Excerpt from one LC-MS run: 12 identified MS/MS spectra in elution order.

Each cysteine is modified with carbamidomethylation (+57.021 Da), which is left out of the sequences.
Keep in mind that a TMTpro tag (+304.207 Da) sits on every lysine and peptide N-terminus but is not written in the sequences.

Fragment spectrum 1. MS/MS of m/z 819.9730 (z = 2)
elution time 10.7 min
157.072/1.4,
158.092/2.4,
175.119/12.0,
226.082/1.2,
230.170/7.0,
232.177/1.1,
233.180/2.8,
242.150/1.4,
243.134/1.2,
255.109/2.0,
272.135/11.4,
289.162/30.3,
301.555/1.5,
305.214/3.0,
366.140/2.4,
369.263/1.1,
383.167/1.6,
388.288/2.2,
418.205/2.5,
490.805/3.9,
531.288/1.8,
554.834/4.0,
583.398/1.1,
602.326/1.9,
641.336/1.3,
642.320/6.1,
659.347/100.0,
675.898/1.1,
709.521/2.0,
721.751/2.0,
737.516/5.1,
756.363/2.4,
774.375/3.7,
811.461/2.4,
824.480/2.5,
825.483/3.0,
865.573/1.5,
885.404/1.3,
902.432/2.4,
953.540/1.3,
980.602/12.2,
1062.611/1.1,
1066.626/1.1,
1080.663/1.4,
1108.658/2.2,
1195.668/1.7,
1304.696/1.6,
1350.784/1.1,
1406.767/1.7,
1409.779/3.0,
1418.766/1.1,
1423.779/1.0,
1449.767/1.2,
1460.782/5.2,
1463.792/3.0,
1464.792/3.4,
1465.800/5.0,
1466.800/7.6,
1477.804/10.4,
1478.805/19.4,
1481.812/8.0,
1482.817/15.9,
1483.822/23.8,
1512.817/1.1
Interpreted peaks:
y1 +R 175.12
y2 +N 289.16
y3 +E 418.21
y4 +I 531.29
y5 +A 602.33
y6 +G 659.35
y7 +D 774.38
y8 +Q 902.43
b1 +K 737.52
b2 +Q 865.57
b3 +D 980.60
b5 +GA 1108.66
b5(2+) 554.83
b7 +IE 1350.78
b7(2+) 675.90
y1-NH3 158.09
y2-NH3 272.14
y6-H2O 641.34
y6-NH3 642.32
y7-H2O 756.36
y8-NH3 885.40
a1 709.52
a5 1080.66
prec-NH3(2+) 811.46
int. GAI 242.15
int. IE 243.13
whole tag 305.21
Top hit: KQDGAIENR
Conf.: high, 99%
Elemental formula: C57[13C]14H121N17[15N]4O22 | Explained intensity: 59% | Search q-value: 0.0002 | Precursor neutral mass: 1637.931 Da | Order taken from the database: none

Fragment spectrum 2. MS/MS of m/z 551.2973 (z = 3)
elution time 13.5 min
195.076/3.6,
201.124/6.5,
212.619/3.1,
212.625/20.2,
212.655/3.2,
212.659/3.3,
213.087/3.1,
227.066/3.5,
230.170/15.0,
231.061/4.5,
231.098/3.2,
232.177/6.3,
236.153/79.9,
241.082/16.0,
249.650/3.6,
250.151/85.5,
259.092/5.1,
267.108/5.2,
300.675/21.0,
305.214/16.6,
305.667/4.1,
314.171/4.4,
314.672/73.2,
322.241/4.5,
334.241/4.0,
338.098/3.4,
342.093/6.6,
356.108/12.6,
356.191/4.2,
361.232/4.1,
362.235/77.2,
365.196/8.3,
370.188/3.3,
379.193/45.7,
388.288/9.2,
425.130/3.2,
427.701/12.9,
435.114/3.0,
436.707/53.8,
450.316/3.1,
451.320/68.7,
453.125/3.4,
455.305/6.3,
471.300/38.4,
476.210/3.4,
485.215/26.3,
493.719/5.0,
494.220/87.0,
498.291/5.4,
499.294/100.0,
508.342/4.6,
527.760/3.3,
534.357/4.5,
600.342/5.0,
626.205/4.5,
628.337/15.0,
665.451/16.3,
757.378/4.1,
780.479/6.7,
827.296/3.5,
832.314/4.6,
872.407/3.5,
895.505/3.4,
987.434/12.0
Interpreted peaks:
y1 +K 451.32
y3 +IT 665.45
y4 +D 780.48
y5 +D 895.51
b1 +G 362.24
b2 +H 499.29
b2(2+) 250.15
b3 +E 628.34
b3(2+) 314.67
b4 +E 757.38
b4(2+) 379.19
b5 +D 872.41
b5(2+) 436.71
b6 +D 987.43
b6(2+) 494.22
y2-H2O 534.36
b3-H2O(2+) 305.67
b4-H2O(2+) 370.19
b5-H2O(2+) 427.70
b6-H2O(2+) 485.22
a1 334.24
a2 471.30
a3 600.34
int. DD 231.06
int. EE-CO 231.10
int. EE-H2O 241.08
int. EE 259.09
int. HE 267.11
whole tag 305.21
Top hit: GHEEDDITK
Conf.: high, 99%
Elemental formula: C58[13C]14H116N14[15N]4O25 | Explained intensity: 74% | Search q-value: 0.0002 | Precursor neutral mass: 1650.870 Da | Order taken from the database: I7-T8

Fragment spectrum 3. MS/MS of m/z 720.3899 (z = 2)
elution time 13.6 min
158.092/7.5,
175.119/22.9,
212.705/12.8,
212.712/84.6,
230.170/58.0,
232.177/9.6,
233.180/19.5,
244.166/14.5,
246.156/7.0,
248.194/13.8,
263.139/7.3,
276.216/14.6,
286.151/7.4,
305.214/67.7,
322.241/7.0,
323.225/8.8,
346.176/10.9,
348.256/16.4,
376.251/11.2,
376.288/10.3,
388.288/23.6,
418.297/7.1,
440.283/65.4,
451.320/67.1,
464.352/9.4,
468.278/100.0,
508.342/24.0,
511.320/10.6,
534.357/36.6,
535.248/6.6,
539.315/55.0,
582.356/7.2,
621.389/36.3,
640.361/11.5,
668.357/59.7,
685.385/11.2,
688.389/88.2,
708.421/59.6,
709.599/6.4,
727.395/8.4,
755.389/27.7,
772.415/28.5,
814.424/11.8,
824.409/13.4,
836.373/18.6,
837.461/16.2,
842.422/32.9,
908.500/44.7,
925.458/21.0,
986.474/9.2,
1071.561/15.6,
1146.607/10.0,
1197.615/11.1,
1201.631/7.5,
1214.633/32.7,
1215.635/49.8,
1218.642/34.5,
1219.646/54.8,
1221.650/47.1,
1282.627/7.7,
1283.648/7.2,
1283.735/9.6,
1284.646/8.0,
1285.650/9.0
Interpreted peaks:
y1 +K 451.32
y3 +SM(ox) 685.39
y4 +S 772.42
b1 +Y 468.28
b2 +A 539.32
b3 +E 668.36
b4 +S 755.39
b5 +S 842.42
y2-CH4SO 534.36
y3-CH4SO 621.39
y4-CH4SO 708.42
y5-CH4SO 837.46
y6-CH4SO 908.50
b5-H2O 824.41
b6-CH4SO 925.46
a1 440.28
a2 511.32
a3 640.36
a4 727.40
a5 814.42
prec-CH4SO(2+) 688.39
whole tag 305.21
Top hit: YAESSM(ox)K
Conf.: high, 99%
Elemental formula: C50[13C]14H104N10[15N]4O20S | Explained intensity: 53% | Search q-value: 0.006 | Precursor neutral mass: 1438.765 Da | Order taken from the database: none

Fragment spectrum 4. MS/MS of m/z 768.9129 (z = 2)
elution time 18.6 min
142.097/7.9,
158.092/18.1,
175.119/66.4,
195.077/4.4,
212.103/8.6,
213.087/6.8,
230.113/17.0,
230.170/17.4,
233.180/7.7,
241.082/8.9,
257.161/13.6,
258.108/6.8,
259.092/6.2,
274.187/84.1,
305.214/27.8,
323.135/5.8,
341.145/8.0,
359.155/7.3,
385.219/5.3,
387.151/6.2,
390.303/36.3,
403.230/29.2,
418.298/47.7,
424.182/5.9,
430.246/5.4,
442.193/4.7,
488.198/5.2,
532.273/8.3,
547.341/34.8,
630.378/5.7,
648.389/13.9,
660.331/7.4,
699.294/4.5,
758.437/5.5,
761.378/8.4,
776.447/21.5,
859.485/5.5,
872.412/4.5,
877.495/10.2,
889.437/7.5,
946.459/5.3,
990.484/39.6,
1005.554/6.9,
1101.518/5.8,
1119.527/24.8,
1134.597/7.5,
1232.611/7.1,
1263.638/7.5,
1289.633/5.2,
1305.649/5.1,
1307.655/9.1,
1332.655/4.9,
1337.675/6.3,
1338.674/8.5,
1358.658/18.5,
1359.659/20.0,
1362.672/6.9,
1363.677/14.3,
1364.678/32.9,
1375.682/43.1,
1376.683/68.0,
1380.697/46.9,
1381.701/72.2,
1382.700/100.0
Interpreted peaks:
y1 +R 175.12
y2 +V 274.19
y3 +E 403.23
y4 +E 532.27
y5 +Q 660.33
y6 +T 761.38
y7 +Q 889.44
y8 +T 990.48
y9 +E 1119.53
b1 +I 418.30
b2 +E 547.34
b3 +T 648.39
b4 +Q 776.45
b5 +T 877.50
b6 +Q 1005.55
b7 +E 1134.60
b8 +E 1263.64
y1-NH3 158.09
y2-NH3 257.16
y3-H2O 385.22
y7-NH3 872.41
y9-H2O 1101.52
b3-H2O 630.38
b4-H2O 758.44
b5-H2O 859.49
a1 390.30
int. TQ-H2O 212.10
int. TQ 230.11
int. EE-H2O 241.08
int. QE 258.11
int. EE 259.09
int. ETQ-H2O 341.15
int. ETQ 359.16
int. QEE 387.15
int. TQEE 488.20
whole tag 305.21
Top hit: IETQTQEEVR
Conf.: high, 99%
Elemental formula: C58[13C]7H110N16[15N]2O24 | Explained intensity: 54% | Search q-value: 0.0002 | Precursor neutral mass: 1535.811 Da | Order taken from the database: none

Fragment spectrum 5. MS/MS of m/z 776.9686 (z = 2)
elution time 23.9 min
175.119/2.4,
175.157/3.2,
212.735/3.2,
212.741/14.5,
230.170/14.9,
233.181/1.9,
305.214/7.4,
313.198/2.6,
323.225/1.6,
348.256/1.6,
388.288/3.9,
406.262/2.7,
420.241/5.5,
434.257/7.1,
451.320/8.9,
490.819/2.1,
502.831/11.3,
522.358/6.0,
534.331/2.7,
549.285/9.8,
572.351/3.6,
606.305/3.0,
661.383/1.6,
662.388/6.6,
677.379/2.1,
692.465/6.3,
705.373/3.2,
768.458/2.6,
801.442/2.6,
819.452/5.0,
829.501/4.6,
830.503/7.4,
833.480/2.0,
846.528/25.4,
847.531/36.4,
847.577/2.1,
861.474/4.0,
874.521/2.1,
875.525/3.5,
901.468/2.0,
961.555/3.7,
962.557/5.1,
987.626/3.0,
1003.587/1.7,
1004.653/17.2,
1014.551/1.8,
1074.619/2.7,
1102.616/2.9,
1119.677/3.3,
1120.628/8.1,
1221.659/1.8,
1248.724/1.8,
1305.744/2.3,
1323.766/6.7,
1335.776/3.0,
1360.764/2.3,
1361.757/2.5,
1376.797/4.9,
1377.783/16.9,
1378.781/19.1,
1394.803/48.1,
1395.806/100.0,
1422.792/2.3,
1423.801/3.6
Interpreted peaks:
y1 +K 451.32
y2 +A 522.36
y4 +GL 692.47
y7 +GVR 1004.65
y7(2+) 502.83
y8 +D 1119.68
b1 +E 434.26
b2 +D 549.29
b3 +G 606.31
b4 +V 705.37
b5 +R 861.47
b8 +GLA 1102.62
y7-NH3 987.63
b6-NH3 901.47
b7-NH3 1014.55
a1 406.26
a4 677.38
a5 833.48
a8 1074.62
prec-NH3(2+) 768.46
whole tag 305.21
Top hit: EDGVRGLAK
Conf.: high, 99%
Elemental formula: C55[13C]14H119N15[15N]4O20 | Explained intensity: 22% | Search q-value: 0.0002 | Precursor neutral mass: 1551.923 Da | Order taken from the database: G6-L7

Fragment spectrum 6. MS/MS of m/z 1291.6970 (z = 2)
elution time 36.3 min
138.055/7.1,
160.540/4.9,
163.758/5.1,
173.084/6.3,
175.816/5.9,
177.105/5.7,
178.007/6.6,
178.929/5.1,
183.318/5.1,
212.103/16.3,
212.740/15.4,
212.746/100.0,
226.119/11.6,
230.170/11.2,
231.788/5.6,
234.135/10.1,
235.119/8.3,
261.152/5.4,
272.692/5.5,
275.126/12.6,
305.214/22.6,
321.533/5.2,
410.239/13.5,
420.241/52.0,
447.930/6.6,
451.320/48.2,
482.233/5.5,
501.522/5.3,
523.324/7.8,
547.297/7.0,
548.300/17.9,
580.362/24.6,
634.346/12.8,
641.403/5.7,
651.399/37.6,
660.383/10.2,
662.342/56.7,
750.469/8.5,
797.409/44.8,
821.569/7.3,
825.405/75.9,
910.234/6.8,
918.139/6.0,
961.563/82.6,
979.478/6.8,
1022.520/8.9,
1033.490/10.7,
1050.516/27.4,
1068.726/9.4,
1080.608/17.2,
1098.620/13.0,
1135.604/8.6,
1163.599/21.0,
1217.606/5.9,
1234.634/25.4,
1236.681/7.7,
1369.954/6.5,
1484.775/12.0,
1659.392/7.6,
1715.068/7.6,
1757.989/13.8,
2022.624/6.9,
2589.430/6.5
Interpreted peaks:
y1 +K 451.32
y2 +E 580.36
y3 +A 651.40
y4 +V 750.47
y6 +PN 961.56
y7 +H 1098.62
y14 1757.99
b1 +D 420.24
b2 +Q 548.30
b3 +N 662.34
b4 +Y 825.41
b6 +PG 979.48
b7 +A 1050.52
b8 +I 1163.60
b9 +A 1234.63
b11 +IH 1484.78
y7-H2O 1080.61
b7-NH3 1033.49
b9-NH3 1217.61
a3 634.35
a4 797.41
a7 1022.52
a8 1135.60
int. PN 212.10
int. PGA 226.12
int. HP 235.12
int. HH 275.13
int. PGAIA 410.24
int. PGAIAI 523.32
whole tag 305.21
Top hit: DQNYPGAIAIHHPNVAEK
Conf.: high, 99%
Elemental formula: C103[13C]14H182N28[15N]4O33 | Explained intensity: 69% | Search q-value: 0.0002 | Precursor neutral mass: 2581.379 Da | Order taken from the database: P5-G6, I10-H11, P13-N14

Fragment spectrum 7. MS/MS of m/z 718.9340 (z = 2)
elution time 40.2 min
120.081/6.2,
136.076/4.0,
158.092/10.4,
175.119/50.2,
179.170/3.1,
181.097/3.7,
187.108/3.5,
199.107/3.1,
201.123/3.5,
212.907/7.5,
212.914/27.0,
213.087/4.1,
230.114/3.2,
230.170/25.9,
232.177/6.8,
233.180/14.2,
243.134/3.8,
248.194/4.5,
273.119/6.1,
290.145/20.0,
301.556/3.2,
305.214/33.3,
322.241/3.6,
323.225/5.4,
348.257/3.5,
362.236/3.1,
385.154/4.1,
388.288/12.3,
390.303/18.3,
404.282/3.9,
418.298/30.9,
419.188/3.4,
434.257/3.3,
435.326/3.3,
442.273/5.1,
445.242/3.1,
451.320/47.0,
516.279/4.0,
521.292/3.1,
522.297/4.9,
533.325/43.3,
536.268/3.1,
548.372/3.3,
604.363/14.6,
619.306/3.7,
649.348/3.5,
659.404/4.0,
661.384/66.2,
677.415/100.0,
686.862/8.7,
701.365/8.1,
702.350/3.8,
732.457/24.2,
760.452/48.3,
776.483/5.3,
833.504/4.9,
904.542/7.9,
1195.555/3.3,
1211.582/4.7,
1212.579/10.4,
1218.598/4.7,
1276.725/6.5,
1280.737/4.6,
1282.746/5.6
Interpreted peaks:
y1 +K 451.32
y3 +PE 677.42
y4 +V 776.48
y5 +G 833.50
y6 +A 904.54
b1 +L 418.30
b2 +D 533.33
b3 +A 604.36
b4 +G 661.38
b5 +V 760.45
y3-H2O 659.40
a1 390.30
a5 732.46
whole tag 305.21
Top hit: LDAGVPEK
Conf.: high, 99%
Elemental formula: C52[13C]14H111N11[15N]4O19 | Explained intensity: 56% | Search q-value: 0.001 | Precursor neutral mass: 1435.853 Da | Order taken from the database: P6-E7

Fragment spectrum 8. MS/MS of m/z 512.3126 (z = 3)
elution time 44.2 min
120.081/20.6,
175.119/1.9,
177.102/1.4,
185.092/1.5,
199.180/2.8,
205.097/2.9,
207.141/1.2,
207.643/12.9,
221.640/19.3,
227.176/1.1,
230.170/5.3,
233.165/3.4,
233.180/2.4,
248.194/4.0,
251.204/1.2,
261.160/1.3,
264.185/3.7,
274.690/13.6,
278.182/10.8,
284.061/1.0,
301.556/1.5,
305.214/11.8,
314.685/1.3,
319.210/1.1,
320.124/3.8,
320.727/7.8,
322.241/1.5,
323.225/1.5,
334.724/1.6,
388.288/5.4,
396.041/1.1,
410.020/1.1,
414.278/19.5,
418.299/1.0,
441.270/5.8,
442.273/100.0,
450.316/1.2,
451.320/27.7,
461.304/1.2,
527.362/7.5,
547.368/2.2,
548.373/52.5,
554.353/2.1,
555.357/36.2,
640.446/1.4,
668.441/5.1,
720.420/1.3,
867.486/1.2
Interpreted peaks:
y1 +K 451.32
y2 +P 548.37
y2(2+) 274.69
y4 +GD 720.42
y5 +F 867.49
b1 +H 442.27
b1(2+) 221.64
b2 +L 555.36
b2(2+) 278.18
b3 +I 668.44
b3(2+) 334.72
a1 414.28
a2 527.36
a3 640.45
int. FG-CO 177.10
int. LI-CO 199.18
int. FG 205.10
int. LI 227.18
int. IF-CO 233.17
int. IF 261.16
int. FGD 320.12
imm. F 120.08
whole tag 305.21
Top hit: HLIFGDPK
Conf.: high, 99%
Elemental formula: C60[13C]14H117N13[15N]4O17 | Explained intensity: 83% | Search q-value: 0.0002 | Precursor neutral mass: 1533.916 Da | Order taken from the database: G5-D6

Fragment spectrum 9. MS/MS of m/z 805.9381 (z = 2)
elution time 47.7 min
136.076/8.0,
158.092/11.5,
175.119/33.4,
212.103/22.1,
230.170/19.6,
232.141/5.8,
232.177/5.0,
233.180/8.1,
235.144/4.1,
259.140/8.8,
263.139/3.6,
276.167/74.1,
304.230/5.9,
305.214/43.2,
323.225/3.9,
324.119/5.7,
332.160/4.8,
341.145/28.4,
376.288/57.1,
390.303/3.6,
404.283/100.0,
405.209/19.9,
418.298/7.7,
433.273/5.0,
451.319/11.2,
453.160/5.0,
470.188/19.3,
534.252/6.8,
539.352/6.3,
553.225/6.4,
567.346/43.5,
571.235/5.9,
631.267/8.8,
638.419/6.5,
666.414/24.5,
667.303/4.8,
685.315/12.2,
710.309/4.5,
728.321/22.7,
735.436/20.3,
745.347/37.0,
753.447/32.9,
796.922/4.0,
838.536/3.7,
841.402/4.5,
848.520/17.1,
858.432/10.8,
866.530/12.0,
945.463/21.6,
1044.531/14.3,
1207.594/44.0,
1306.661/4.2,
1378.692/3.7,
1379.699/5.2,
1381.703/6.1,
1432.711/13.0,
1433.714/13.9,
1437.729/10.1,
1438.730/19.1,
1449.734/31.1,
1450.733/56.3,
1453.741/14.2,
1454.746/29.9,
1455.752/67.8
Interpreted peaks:
y1 +R 175.12
y2 +T 276.17
y3 +E 405.21
y4 +E 534.25
y6 +PN 745.35
y7 +L 858.43
y8 +S 945.46
y9 +V 1044.53
y10 +Y 1207.59
b1 +V 404.28
b2 +Y 567.35
b3 +V 666.41
b4 +S 753.45
b5 +L 866.53
y1-NH3 158.09
y2-NH3 259.14
y5-NH3 631.27
y6-NH3 728.32
y7-NH3 841.40
b4-H2O 735.44
b5-H2O 848.52
a1 376.29
a2 539.35
a3 638.42
a5 838.54
int. PN 212.10
int. YV-CO 235.14
int. YV 263.14
int. PNE 341.15
int. PNEE 470.19
int. PNEET 571.24
imm. Y 136.08
whole tag 305.21
Top hit: VYVSLPNEETR
Conf.: high, 99%
Elemental formula: C65[13C]7H116N16[15N]2O23 | Explained intensity: 66% | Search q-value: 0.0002 | Precursor neutral mass: 1609.862 Da | Order taken from the database: P6-N7

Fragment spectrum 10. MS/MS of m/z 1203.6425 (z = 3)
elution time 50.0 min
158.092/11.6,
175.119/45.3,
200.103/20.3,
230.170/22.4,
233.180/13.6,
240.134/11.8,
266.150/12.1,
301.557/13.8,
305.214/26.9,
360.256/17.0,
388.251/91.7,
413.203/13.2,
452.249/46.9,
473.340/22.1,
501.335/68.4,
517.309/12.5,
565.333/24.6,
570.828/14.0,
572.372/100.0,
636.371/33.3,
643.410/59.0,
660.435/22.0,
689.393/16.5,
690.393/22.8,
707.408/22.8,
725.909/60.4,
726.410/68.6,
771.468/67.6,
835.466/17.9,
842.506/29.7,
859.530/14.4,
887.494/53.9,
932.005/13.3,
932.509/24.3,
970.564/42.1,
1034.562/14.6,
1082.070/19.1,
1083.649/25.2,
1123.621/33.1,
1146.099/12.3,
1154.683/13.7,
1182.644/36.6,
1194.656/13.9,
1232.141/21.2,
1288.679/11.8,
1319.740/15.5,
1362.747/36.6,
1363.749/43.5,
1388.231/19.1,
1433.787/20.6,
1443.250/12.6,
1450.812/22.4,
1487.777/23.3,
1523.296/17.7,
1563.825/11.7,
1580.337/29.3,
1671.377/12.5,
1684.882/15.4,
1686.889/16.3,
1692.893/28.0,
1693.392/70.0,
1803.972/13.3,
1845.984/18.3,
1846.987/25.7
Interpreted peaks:
y1 +R 175.12
y4 +QLT 517.31
y6 +AT 689.39
y8 +PT 887.49
y10(2+) +PR 570.83
y13(2+) +PAA 690.39
y14 +A 1450.81
y14(2+) 725.91
y18(2+) 932.01
b1 +M(ox) 452.25
b2 +L 565.33
b3 +A 636.37
b4 +A 707.41
b5 +Q 835.47
b7 +AQ 1034.56
b10 +LAT 1319.74
y1-NH3 158.09
y10-NH3 1123.62
y11-NH3 1194.66
y13-NH3 1362.75
y14-NH3 1433.79
y18-NH3 1845.98
y29-NH3(2+) 1443.25
b2-CH4SO 501.34
b3-CH4SO 572.37
b4-CH4SO 643.41
b5-CH4SO 771.47
b6-CH4SO 842.51
b7-CH4SO 970.56
b8-CH4SO 1083.65
b9-CH4SO 1154.68
b12-NH3 1487.78
int. APA 240.13
int. PSVE 413.20
whole tag 305.21
y14(2+) isotope 726.41
y18(2+) isotope 932.51
y13-NH3 isotope 1363.75
y18-NH3 isotope 1846.99
Top hit: M(ox)LAAQAQLATQGGGQPSVEAPAAPRPTATQLTR
Conf.: fairly high, 90%
Elemental formula: C147[13C]7H259N45[15N]2O50S | Explained intensity: 68% | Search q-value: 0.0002 | Precursor neutral mass: 3607.906 Da | Order taken from the database: A6-Q7, L8-T10, Q11-Q15, P16-E19, P21-A23, P24-R25, P26-T27, A28-T29, Q30-T32

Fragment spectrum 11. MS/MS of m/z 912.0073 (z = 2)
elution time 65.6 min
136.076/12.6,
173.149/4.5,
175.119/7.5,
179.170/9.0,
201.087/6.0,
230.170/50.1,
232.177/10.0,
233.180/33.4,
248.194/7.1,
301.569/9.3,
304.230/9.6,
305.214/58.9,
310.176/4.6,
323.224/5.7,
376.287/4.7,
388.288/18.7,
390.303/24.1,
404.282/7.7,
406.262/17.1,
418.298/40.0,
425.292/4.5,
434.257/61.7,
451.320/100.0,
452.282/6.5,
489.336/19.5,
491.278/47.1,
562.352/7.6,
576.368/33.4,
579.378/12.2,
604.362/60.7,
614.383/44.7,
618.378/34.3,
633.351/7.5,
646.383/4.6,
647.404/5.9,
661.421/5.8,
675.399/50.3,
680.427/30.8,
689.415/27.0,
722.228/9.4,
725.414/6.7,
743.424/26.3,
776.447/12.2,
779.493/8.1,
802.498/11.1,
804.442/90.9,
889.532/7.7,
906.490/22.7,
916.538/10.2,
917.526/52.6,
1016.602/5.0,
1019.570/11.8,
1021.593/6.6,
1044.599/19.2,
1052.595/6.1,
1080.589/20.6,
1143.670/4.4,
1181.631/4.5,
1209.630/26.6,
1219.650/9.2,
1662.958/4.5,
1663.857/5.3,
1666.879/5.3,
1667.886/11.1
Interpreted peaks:
y1 +K 451.32
y2 +Y 614.38
y3 +E 743.42
y4 +Y 906.49
y5 +L 1019.57
y7 +AE 1219.65
b1 +E 434.26
b2 +G 491.28
b3 +L 604.36
b4 +A 675.40
b5 +E 804.44
b6 +L 917.53
b7 +Y 1080.59
b8 +E 1209.63
y3-H2O 725.41
a1 406.26
a3 576.37
a4 647.40
a5 776.45
a6 889.53
a7 1052.60
a8 1181.63
int. AE 201.09
imm. Y 136.08
whole tag 305.21
Top hit: EGLAELYEYK
Conf.: high, 99%
Elemental formula: C72[13C]14H133N13[15N]4O25 | Explained intensity: 61% | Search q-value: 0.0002 | Precursor neutral mass: 1822.000 Da | Order taken from the database: none

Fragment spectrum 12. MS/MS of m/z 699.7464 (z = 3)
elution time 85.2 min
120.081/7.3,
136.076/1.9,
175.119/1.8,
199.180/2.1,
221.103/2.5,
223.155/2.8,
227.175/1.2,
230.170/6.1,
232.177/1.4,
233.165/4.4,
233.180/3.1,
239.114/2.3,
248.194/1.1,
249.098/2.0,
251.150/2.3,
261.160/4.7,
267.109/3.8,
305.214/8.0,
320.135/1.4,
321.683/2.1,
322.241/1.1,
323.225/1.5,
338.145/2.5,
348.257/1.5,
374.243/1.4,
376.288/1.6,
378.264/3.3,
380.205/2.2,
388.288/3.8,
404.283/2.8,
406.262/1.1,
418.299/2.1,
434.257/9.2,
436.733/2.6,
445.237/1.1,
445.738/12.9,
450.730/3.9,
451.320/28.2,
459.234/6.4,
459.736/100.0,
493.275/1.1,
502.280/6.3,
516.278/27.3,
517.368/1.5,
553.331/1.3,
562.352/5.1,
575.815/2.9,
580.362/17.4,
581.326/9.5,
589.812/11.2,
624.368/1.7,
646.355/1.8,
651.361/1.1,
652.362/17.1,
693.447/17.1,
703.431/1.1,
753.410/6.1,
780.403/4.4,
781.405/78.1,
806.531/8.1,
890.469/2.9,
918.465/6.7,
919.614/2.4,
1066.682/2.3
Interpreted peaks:
y1 +K 451.32
y2 +E 580.36
y3 +L 693.45
y4 +L 806.53
y5 +L 919.61
y6 +F 1066.68
b1 +E 434.26
b2 +F 581.33
b3 +A 652.36
b4 +E 781.41
b5 +H 918.47
b5(2+) 459.74
b6(2+) +I 516.28
b7(2+) +F 589.81
b8(2+) +L 646.36
y2-H2O 562.35
b5-H2O(2+) 450.73
a1 406.26
a2 553.33
a3 624.37
a4 753.41
a5 890.47
int. LL-CO 199.18
int. HI-CO 223.16
int. LL 227.18
int. IF-CO 233.17
int. EH-CO 239.11
int. EH-H2O 249.10
int. HI 251.15
int. IF 261.16
int. EH 267.11
int. AEH-H2O 320.14
int. AEH 338.15
int. IFL 374.24
imm. F 120.08
whole tag 305.21
Top hit: EFAEHIFLLLEK
Conf.: high, 99%
Elemental formula: C88[13C]14H159N17[15N]4O25 | Explained intensity: 83% | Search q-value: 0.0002 | Precursor neutral mass: 2096.217 Da | Order taken from the database: none

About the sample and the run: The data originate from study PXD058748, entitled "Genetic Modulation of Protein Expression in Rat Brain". Material from Rattus norvegicus was analysed. Sample conditions: material: whole brain. Digestion enzyme: trypsin. Acquisition details: instrument Orbitrap Fusion, fragmentation HCD.